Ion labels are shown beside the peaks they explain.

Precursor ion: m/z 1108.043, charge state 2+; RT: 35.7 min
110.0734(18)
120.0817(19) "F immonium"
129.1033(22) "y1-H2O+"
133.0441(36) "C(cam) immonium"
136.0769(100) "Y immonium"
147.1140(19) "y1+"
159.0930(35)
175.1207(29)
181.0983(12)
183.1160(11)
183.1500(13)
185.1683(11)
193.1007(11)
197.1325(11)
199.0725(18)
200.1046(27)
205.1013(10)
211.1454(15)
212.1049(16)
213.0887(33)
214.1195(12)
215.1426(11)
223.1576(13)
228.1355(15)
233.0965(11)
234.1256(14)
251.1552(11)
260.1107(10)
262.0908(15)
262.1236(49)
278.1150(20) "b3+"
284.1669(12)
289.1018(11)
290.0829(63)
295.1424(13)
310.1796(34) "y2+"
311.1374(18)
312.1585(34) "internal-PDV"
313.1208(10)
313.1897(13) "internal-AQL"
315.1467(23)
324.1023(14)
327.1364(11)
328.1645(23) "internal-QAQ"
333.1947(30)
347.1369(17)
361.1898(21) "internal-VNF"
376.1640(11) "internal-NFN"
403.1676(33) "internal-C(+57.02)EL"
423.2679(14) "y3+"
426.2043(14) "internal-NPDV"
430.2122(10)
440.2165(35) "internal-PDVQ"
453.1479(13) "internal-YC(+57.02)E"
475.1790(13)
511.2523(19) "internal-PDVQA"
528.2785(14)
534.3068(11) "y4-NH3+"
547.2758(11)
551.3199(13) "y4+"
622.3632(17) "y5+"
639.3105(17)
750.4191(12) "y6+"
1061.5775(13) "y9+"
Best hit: GGYC(+57.02)ELVNFNPDVQAQLYK, strong
Calculated mass: 2214.0416 Da; Explained intensity: 43%; Cleavages seen: 8 of 18; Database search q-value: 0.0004; Neutral mass: 2214.071 Da; Order taken from the database: G1-Y3, C4-N10, P11-V13

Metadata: Organisms in this study: Rattus norvegicus and Clonorchis sinensis. Experimental condition: time: adult stage. Protein cleavage by trypsin. MS/MS acquired on LTQ Orbitrap Elite.